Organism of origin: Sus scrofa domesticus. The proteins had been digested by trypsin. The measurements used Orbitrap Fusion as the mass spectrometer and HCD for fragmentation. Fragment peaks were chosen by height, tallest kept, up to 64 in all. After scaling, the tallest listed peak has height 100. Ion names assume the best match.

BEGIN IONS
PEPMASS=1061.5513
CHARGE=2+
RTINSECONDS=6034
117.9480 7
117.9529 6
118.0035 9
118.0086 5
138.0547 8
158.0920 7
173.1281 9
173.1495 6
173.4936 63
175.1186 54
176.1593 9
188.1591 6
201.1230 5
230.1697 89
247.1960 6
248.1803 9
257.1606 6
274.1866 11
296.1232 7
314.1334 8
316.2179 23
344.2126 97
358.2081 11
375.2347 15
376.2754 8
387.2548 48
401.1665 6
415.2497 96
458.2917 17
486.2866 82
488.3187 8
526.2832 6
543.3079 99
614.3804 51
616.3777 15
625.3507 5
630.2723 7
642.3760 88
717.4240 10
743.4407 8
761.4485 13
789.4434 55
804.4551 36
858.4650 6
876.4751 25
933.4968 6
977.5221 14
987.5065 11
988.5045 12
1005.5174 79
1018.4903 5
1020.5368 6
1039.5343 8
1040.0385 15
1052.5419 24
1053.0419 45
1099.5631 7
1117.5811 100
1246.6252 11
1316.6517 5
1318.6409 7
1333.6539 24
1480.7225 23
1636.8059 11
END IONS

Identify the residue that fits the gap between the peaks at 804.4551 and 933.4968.
The separation is 129.0417, consistent with glutamate (E) at residue mass 129.0426.

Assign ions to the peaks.
175.1186 = y1 | 274.1866 = y2 | 375.2347 = y3 | 488.3187 = y4 | 616.3777 = y6 | 717.4240 = y7 | 804.4551 = y8 | 933.4968 = y9 | 1020.5368 = y10 | 1117.5811 = y11 | 1246.6252 = y12 | 1333.6539 = y13 | 1480.7225 = y14 | 1636.8059 = y16 | 344.2126 = b1 | 415.2497 = b2 | 486.2866 = b3 | 543.3079 = b4 | 642.3760 = b5 | 789.4434 = b6 | 876.4751 = b7 | 1005.5174 = b8 | 1318.6409 = b11 | 158.0920 = y1-NH3 | 257.1606 = y2-NH3 | 358.2081 = y3-NH3 | 1099.5631 = y11-H2O | 526.2832 = b4-NH3 | 625.3507 = b5-NH3 | 858.4650 = b7-H2O | 987.5065 = b8-H2O | 316.2179 = a1 | 387.2548 = a2 | 458.2917 = a3 | 614.3804 = a5 | 761.4485 = a6 | 977.5221 = a8 | 1052.5419 = prec-H2O++ | 1053.0419 = prec-NH3++ | 173.1281 = internal TV-CO | 201.1230 = internal TV | 296.1232 = internal SEP-H2O | 314.1334 = internal SEP | 401.1665 = internal SEPS | 230.1697 = intact tag | 988.5045 = b8-H2O isotope

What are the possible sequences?
(+229.16)-NAAGVFSEPSESTGAITVR
Assignment confidence: 99%

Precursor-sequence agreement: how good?
The calculated value is m/z 1061.5525, and the resulting error is -1.2 ppm.

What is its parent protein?
Titin (A0A480SN35), residues 17292 to 17310; it is shared, with other genes numbering 19.

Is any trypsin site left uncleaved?
No missed sites.

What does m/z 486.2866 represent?
At m/z 486.2866 the ion is b3, which denotes the first 3 residues (NAA), charge 1+.